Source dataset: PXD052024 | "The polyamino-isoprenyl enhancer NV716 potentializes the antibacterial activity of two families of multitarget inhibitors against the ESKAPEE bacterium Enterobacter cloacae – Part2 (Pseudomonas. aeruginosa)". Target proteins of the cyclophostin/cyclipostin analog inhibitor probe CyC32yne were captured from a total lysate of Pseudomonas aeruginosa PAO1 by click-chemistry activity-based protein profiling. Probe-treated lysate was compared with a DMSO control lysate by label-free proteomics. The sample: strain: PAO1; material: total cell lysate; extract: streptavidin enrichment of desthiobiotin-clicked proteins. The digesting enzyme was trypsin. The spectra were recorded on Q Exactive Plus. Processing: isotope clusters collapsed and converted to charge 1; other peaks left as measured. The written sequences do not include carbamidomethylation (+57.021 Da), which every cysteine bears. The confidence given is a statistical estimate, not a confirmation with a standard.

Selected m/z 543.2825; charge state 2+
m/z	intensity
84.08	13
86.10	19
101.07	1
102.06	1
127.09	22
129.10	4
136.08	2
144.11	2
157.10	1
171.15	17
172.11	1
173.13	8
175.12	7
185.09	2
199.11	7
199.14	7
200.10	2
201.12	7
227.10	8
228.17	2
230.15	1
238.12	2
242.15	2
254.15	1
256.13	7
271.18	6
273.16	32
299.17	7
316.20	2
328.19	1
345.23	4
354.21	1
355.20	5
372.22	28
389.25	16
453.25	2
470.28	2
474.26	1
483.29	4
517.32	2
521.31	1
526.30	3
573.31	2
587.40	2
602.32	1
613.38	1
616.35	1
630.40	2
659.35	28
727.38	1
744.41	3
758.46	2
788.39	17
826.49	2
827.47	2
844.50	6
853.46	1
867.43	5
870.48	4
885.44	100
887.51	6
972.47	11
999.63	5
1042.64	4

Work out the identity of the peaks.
{"L/I immonium": 86.10, "Q immonium": 101.07, "E immonium": 102.06, "internal SP-CO": 157.10, "a2": 173.13, "y1": 175.12, "internal SP": 185.09, "internal PE-CO": 199.11, "b2": 201.12, "internal PE": 227.10, "y2-NH3": 271.18, "y3": 345.23, "y4": 474.26, "y5": 602.32, "y6": 659.35, "y7": 788.39, "y8-H2O": 867.43, "y8": 885.44, "y9": 972.47}

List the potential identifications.
ISPEGQEGLR, 99%

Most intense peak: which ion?
The signal at m/z 885.44 is annotated y8: the last 8 residues (PEGQEGLR), charge 1+.

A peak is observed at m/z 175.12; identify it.
Ion: y1. m/z: 175.12. Corresponds to the last residue (R), charge 1+.